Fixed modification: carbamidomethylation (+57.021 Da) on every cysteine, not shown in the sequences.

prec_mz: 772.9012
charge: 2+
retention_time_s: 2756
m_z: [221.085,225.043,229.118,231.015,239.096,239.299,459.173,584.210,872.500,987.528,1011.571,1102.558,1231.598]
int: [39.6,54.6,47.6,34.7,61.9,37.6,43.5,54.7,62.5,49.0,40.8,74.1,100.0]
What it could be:
- ITVEDDVGGVQGK(lac)R, 35%
Fragment ions: internal-VE (229.118); internal-VEDD (459.173); y8 (872.500); y9 (987.528); y10 (1102.558); y11 (1231.598)

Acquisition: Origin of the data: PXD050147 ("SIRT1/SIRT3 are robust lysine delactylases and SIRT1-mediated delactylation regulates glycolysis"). Sample origin: Homo sapiens. Sample details: strain: HepG2; material: cells; health: hepatoblastoma; genotype: wild type; extract: lysine lactylation peptide enrichment (pan anti-Kla). enzyme=trypsin. Data were collected with HCD fragmentation on Q Exactive HF.